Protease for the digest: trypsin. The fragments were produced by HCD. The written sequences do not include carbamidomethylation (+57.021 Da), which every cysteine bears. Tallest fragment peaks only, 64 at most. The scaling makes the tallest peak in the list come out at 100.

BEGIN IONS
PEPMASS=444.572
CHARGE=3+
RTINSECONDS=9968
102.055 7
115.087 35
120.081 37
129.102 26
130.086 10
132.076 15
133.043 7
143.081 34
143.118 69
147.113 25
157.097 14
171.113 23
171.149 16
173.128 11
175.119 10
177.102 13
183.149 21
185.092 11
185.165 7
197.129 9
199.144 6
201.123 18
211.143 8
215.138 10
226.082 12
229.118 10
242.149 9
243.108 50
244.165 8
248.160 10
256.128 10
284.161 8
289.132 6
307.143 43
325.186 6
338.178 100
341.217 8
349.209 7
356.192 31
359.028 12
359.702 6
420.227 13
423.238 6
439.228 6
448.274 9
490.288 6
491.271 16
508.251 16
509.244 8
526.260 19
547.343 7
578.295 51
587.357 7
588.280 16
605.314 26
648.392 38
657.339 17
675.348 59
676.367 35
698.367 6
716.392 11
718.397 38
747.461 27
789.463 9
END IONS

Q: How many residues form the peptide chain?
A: A total of 12 residues.

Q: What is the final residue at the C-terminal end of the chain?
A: Lysine (K).

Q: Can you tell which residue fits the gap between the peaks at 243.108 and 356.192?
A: Measured gap 113.084 versus residue mass 113.084: a match to leucine or isoleucine (L/I).

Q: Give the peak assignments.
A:
* 129.102 = y1-H2O
* 130.086 = y1-NH3
* 133.043 = imm. C(cam)
* 147.113 = y1
* 226.082 = b2-NH3
* 243.108 = b2
* 256.128 = int. PSA
* 289.132 = y2-H2O
* 307.143 = y2
* 338.178 = y6^2+
* 356.192 = b3
* 420.227 = y3
* 439.228 = b4-H2O
* 526.260 = b5-H2O
* 578.295 = y5
* 657.339 = y6-H2O
* 675.348 = y6

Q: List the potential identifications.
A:
1) NQLTSLPSAICK | 0.99